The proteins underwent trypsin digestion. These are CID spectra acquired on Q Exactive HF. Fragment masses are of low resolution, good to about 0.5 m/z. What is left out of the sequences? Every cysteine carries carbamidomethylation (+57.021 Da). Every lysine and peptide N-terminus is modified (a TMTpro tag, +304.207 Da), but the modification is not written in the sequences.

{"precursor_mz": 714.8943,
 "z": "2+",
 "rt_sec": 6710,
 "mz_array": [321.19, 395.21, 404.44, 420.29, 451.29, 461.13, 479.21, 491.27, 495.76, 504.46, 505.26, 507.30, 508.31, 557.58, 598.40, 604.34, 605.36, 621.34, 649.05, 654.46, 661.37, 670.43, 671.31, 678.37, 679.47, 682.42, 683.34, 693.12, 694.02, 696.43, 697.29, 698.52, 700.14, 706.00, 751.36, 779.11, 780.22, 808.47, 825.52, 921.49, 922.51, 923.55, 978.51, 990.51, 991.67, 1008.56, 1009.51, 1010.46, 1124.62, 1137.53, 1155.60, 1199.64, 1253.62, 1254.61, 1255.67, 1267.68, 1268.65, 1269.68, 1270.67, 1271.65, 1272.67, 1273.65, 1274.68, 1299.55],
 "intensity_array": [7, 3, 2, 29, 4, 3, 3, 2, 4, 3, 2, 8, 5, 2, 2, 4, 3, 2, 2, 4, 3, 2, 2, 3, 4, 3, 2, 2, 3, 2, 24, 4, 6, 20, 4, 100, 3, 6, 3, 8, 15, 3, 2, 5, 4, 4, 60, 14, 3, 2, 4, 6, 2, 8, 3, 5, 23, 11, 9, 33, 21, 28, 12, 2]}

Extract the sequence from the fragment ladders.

From precursor m/z 714.8943 and charge 2+, the neutral mass comes to 1427.774 Da.

y-ion series, C-terminus onward, starting at 19.018 (water plus a proton):
y ion 508.31: +489.29 = a gap (could be G + K(+304.21), in either order)
y ion 621.34: +113.03 = L/I
y ion 678.37: +57.03 = G
y ion 825.52: +147.15 = F
y ion 922.51: +96.99 = P
y ion 1009.51: +87.00 = S
From the last y ion to the whole peptide (MH+): 419.27 = D with the terminal +304.21

b series, reading in from the N-terminus, initial value a proton (1.007):
b1 420.29: +419.28 = D with the terminal +304.21
b2 507.30: +87.01 = S
b4 751.36: +244.06 = a gap (could be D + E, or F + P, or L/I + M, or M(+15.99) + P, in either order)
b6 921.49: +170.13 = a gap (could be A + V, or G + L/I, in either order)
b7 1008.56: +87.07 = S
b8 1155.60: +147.04 = F
b9 1254.61: +99.01 = V
From the end of the b ladder to the whole peptide (MH+, less water): 156.16 = R

Answer: the peptide is DSPFGLSFVR, with calculated mass 1427.773 Da. Caveat: nothing in these steps tells L from I.

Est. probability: 0.99
Peak assignments: b1 (420.29) | a2 (479.21) | y4-NH3 (491.27) | b2 (507.30) | y4 (508.31) | y5 (621.34) | y6-NH3 (661.37) | y6 (678.37) | precursor-H2O^2 (706.00) | b4 (751.36) | y7 (825.52) | b6 (921.49) | y8 (922.51) | y8 13C (923.55) | b7-H2O (990.51) | b7-H2O 13C (991.67) | b7 (1008.56) | y9 (1009.51) | y9 13C (1010.46) | b8-H2O (1137.53) | b8 (1155.60) | b9 (1254.61) | b9 13C (1255.67)